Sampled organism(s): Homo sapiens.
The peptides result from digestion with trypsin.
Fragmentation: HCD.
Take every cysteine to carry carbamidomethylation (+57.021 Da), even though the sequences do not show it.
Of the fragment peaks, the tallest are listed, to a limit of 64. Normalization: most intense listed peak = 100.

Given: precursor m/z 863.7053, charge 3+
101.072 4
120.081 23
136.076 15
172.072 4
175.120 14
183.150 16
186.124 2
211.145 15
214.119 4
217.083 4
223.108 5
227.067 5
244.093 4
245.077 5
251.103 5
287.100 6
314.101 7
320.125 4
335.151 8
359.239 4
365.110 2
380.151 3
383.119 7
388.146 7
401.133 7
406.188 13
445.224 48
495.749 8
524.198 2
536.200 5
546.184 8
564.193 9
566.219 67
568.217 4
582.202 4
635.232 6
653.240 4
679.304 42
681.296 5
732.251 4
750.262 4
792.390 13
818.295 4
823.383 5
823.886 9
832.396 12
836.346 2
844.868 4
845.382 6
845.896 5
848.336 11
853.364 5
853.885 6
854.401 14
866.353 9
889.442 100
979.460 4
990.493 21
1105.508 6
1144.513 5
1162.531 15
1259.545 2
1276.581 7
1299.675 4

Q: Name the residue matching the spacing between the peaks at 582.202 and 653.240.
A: Difference 71.038, in line with alanine (A) (residue mass 71.037).

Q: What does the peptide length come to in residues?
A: 23 residues long.

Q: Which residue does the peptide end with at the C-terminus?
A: That is arginine (R).

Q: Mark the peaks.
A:
m/z 175.120: y1
m/z 335.151: y2
m/z 406.188: y3
m/z 566.219: y4
m/z 679.304: y5
m/z 792.390: y6
m/z 889.442: y7
m/z 445.224: y7^2
m/z 990.493: y8
m/z 495.749: y8^2
m/z 1105.508: y9
m/z 1162.531: y10
m/z 1276.581: y11
m/z 245.077: b2
m/z 582.202: b5
m/z 653.240: b6
m/z 866.353: b8
m/z 1144.513: y10-H2O
m/z 1259.545: y11-NH3
m/z 227.067: b2-H2O
m/z 314.101: b3-H2O
m/z 401.133: b4-H2O
m/z 564.193: b5-H2O
m/z 635.232: b6-H2O
m/z 750.262: b7-NH3
m/z 848.336: b8-H2O
m/z 217.083: a2
m/z 172.072: int. NG
m/z 183.150: int. PL-CO
m/z 186.124: int. NV-CO
m/z 211.145: int. PL
m/z 214.119: int. NV
m/z 223.108: int. SY-CO
m/z 244.093: int. QD
m/z 251.103: int. SY
m/z 287.100: int. NGD
m/z 320.125: int. DGF
m/z 388.146: int. NGDT
m/z 101.072: immonium Q
m/z 120.081: immonium F
m/z 136.076: immonium Y

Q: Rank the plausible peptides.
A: EDSSYANVQDGFNGDTPLICACR (prob. 99%)

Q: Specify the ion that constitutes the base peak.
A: At m/z 889.442: y7, corresponding to the last 7 residues (PLICACR), charge 1+.

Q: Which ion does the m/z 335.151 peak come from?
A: You are looking at y2 at m/z 335.151, which corresponds to the last 2 residues (CR), charge 1+.

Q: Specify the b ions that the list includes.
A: b2, b5, b6 and b8.

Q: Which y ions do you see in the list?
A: y1, y2, y3, y4, y5, y6, y7, y8, y9, y10 and y11.